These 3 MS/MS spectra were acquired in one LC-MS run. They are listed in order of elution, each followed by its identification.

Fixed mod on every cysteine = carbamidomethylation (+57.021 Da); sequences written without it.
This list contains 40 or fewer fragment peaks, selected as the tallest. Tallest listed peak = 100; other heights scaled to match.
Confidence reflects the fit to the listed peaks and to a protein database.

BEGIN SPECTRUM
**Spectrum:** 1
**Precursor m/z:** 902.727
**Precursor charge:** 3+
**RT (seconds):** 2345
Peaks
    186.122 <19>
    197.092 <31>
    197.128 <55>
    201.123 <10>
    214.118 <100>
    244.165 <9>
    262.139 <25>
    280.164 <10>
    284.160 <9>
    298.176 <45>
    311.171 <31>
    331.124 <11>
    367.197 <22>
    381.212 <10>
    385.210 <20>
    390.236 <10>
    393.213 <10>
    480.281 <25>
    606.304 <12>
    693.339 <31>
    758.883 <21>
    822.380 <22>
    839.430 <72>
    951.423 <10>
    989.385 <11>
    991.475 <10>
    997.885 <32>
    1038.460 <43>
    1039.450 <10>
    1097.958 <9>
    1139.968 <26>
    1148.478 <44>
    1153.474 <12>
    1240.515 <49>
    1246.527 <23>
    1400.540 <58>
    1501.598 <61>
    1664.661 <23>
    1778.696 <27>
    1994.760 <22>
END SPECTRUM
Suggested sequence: VNPVTSLSENYTCSDSEESSEKDK picked at isotope +1 (high)
Modifications: only the fixed ones | From protein: cGMP-inhibited 3',5'-cyclic phosphodiesterase 3A (PDE3A, Q14432) | Organism: Homo sapiens
Fragment annotation: 186.122 -> a(2), 197.092 -> b(2)-NH3, 197.128 -> int PV, 201.123 -> int VT, 214.118 -> b(2), 262.139 -> y(2), 280.164 -> int PVT-H2O, 298.176 -> int PVT, 311.171 -> b(3), 331.124 -> int SEN, 385.210 -> int PVTS, 390.236 -> y(3), 393.213 -> b(4)-NH3, 606.304 -> y(5), 693.339 -> y(6), 822.380 -> y(7), 951.423 -> y(8), 989.385 -> y(17)-NH3++, 997.885 -> y(17)++, 1038.460 -> y(9), 1097.958 -> y(19)++, 1139.968 -> y(20)-NH3++, 1148.478 -> y(20)++, 1153.474 -> y(10), 1240.515 -> y(11), 1246.527 -> y(22)++, 1400.540 -> y(12), 1501.598 -> y(13), 1664.661 -> y(14), 1778.696 -> y(15), 1994.760 -> y(17)

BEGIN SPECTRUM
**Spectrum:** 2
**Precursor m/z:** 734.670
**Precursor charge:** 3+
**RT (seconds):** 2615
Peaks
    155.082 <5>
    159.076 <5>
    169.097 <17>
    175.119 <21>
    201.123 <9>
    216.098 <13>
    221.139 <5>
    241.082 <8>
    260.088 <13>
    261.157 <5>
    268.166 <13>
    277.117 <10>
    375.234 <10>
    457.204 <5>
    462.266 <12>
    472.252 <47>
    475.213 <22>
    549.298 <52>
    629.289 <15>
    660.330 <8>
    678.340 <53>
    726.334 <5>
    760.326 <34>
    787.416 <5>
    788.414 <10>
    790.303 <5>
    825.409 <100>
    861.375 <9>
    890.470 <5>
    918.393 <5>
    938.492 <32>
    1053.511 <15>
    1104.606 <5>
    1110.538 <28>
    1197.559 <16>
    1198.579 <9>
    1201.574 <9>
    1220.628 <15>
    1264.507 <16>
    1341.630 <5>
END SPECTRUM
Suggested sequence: SGSKDPGMTGSSGDIFESSSLR (very high)
Modifications: none | From protein: Rho GTPase-activating protein 6 (ARHGAP6, O43182) | Organism: Homo sapiens
Fragment annotation: 155.082 -> int PG, 159.076 -> int TG, 175.119 -> y(1), 201.123 -> int SL, 260.088 -> int SGD, 261.157 -> int IF, 277.117 -> int FE, 375.234 -> y(3), 457.204 -> b(5)-H2O, 462.266 -> y(4), 475.213 -> b(5), 549.298 -> y(5), 629.289 -> b(7), 660.330 -> y(6)-H2O, 678.340 -> y(6), 760.326 -> b(8), 825.409 -> y(7), 861.375 -> b(9), 918.393 -> b(10), 938.492 -> y(8), 1053.511 -> y(9), 1110.538 -> y(10), 1264.507 -> b(14), 1341.630 -> y(13)

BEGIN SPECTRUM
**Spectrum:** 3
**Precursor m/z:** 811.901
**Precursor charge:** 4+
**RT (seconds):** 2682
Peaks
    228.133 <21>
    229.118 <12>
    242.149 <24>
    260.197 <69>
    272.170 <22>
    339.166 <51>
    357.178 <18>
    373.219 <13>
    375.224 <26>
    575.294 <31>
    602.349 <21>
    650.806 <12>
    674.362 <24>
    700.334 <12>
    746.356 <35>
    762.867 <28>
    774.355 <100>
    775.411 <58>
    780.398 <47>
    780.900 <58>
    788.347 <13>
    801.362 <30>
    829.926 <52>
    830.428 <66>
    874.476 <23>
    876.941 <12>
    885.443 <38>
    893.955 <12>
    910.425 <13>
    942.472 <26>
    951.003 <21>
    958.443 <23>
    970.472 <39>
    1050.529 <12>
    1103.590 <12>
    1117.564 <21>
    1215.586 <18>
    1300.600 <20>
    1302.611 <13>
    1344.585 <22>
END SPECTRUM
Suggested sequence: EVQADKEQSEAELQVAQQENHHLNLDLK picked at isotope +1 (high)
Modifications: none | From protein: Calcium-binding and coiled-coil domain-containing protein 1 (CALCOCO1, Q9P1Z2) | Organism: Homo sapiens
Fragment annotation: 229.118 -> b(2), 260.197 -> y(2), 339.166 -> b(3)-H2O, 357.178 -> b(3), 375.224 -> y(3), 602.349 -> y(5), 780.398 -> y(13)++, 780.900 -> y(13)++ M+1, 829.926 -> y(14)++, 830.428 -> y(14)++ M+1, 885.443 -> y(15)-NH3++, 893.955 -> y(15)++, 910.425 -> b(8)-H2O, 1050.529 -> y(18)++, 1103.590 -> y(9), 1344.585 -> b(12)

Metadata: This sample is of Homo sapiens origin. Proteomic study of a single rheumatoid arthritis patient with inadequate response to DMARDs, sampled before and after 4 months of IL6 receptor inhibition with tocilizumab. Five leukocyte populations (CD14, CD4, CD8, CD19, CD56) were isolated by positive enrichment and profiled, with three replicate runs per population and time point. Sample details: clinical group: rheumatoid arthritis; material: CD56+ NK cells; treatment: tocilizumab; time: 4 months; method: LC-MS/MS Q Exactive. Cleaved with trypsin. The fragments were produced by HCD.